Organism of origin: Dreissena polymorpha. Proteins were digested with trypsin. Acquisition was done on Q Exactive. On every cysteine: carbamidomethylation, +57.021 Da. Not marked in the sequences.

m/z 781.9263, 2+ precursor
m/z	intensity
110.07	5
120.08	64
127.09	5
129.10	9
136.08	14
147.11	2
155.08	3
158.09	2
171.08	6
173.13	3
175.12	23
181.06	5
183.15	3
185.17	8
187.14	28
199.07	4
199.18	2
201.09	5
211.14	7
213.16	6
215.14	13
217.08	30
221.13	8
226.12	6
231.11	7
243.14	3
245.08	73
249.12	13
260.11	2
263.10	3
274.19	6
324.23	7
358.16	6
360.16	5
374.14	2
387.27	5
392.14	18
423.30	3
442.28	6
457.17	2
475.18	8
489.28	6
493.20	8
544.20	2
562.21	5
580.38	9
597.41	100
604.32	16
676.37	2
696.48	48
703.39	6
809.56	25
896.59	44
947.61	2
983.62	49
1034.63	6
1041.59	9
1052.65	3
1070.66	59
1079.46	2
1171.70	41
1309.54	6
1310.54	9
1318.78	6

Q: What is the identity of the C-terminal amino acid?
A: R (arginine).

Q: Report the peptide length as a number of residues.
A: 14 residues long.

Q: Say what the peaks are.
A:
175.12	y1
274.19	y2
387.27	y3
597.41	y5
696.48	y6
809.56	y7
896.59	y8
983.62	y9
1070.66	y10
1171.70	y11
1318.78	y12
245.08	b2
392.14	b3
493.20	b4
158.09	y1-NH3
580.38	y5-NH3
1052.65	y10-H2O
374.14	b3-H2O
475.18	b4-H2O
562.21	b5-H2O
217.08	a2
183.15	int. PL-CO
185.17	int. LV-CO
211.14	int. PL
213.16	int. LV
221.13	int. FT-CO
231.11	int. FT-H2O
249.12	int. FT
324.23	int. PLL
423.30	int. LVPL
120.08	imm(F)

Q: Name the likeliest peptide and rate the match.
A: {"DEFTSSSLVPLLVR": "99%"}